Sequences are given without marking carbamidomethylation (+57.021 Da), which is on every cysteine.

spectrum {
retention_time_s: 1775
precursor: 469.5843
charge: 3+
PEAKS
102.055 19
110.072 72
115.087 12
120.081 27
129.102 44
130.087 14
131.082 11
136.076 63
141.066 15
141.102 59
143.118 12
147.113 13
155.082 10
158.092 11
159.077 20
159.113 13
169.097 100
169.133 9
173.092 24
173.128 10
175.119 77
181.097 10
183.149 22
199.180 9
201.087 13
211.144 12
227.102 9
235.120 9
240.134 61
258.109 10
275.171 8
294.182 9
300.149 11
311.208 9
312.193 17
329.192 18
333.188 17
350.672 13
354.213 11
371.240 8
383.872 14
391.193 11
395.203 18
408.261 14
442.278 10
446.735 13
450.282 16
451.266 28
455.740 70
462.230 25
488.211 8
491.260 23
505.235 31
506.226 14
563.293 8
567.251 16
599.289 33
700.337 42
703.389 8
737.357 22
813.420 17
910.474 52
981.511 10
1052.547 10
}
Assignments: y1 at 175.119, y3 at 333.188, y4 at 462.230, y5 at 599.289, y5^2+ at 300.149, y6 at 700.337, y6^2+ at 350.672, y7 at 813.420, y8 at 910.474, y8^2+ at 455.740, y9 at 981.511, y9^2+ at 491.260, y10 at 1052.547, y11^3+ at 383.872, b2 at 159.077, y1-NH3 at 158.092, y8-H2O^2+ at 446.735, b2-H2O at 141.066, b3-H2O at 240.134, a2 at 131.082, int PA-CO at 141.102, int PA at 169.097, int PL-CO at 183.149, int PL at 211.144, int PLT-H2O at 294.182, int PLT at 312.193, imm(E) at 102.055, imm(H) at 110.072
Ranking:
  ASVPAAPLTHESAR: 0.99
Formula: C60H99N19O20 | Cleavages seen: 11 of 13 | Species: Ovis aries | Precursor neutral mass: 1405.731 Da

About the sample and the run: The sample was sourced from Ovis aries. Sample conditions: strain: hair sheep. Protease used: trypsin. Tandem mass spectra were obtained on Q Exactive Plus.